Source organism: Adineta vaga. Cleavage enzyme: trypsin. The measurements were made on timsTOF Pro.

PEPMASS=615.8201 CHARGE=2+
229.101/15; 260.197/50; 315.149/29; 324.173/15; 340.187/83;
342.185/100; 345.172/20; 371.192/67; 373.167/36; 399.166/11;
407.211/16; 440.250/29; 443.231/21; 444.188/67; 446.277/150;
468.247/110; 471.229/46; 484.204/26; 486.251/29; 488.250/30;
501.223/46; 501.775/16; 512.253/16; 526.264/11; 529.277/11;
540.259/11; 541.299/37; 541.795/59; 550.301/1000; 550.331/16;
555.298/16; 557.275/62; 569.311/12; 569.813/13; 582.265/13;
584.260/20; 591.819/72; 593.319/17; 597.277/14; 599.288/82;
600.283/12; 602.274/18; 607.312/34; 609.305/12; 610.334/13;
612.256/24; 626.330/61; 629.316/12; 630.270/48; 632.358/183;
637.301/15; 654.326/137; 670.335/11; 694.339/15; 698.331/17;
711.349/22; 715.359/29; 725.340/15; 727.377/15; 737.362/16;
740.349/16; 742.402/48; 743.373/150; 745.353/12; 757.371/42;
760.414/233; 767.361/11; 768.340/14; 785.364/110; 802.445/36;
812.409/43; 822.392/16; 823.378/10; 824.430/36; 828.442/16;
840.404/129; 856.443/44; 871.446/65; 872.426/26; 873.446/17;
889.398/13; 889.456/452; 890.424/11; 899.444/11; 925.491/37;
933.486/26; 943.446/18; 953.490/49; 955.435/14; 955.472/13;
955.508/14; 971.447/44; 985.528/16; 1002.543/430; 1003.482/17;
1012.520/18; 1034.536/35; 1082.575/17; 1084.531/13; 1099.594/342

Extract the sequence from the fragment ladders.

The 2+ precursor at m/z 615.8201 corresponds to a neutral mass of 1229.626 Da.

The y ladder begins at 19.018 (water plus a proton) and is read from the C-terminus:
y2 260.197: +241.179 = possibly K + L/I
y3 446.277: +186.080 = W
y4 632.358: +186.081 = W
y5 760.414: +128.056 = Q
y6 889.456: +129.042 = E
y7 1002.543: +113.087 = L/I
y8 1099.594: +97.051 = P
Delta (MH+ - last y): 131.04 = M

b ladder, starting at 1.007 for a proton, read from the N-terminus:
b2 229.101: +228.094 = possibly D + L/I, or E + V, or M + P, or N + N
b3 342.185: +113.084 = L/I
b4 471.229: +129.044 = E
b5 599.288: +128.059 = Q
b6 785.364: +186.076 = W
b7 971.447: +186.083 = W
b8 1084.531: +113.084 = L/I
Final b -> MH+ less water: 128.09 = K

MPLEQWWLK is the matched peptide, and its calculated mass is 1229.627 Da. The ladders do not distinguish L from I.

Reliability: 0.99
Matched peaks: b2 = 229.101, y2 = 260.197, b3-H2O = 324.173, internal-PLE = 340.187, b3 = 342.185, internal-WW-CO = 345.172, internal-LEQ = 371.192, internal-WW = 373.167, a4 = 443.231, internal-EQW = 444.188, y3 = 446.277, internal-PLEQ = 468.247, b4 = 471.229, internal-WWL = 486.251, internal-QWW = 501.223, y7++ = 501.775, y8-H2O++ = 541.299, y8++ = 550.301, internal-LEQW = 557.275, b5-NH3 = 582.265, b5 = 599.288, p-NH3++ = 607.312, internal-EQWW = 630.270, y4 = 632.358, internal-PLEQW = 654.326, a6 = 757.371, y5 = 760.414, b6-H2O = 767.361, b6-NH3 = 768.340, b6 = 785.364, internal-PLEQWW = 840.404, y6-H2O = 871.446, y6-NH3 = 872.426, y6 = 889.456, a7 = 943.446, b7 = 971.447, y7 = 1002.543, y8-NH3 = 1082.575, b8 = 1084.531, y8 = 1099.594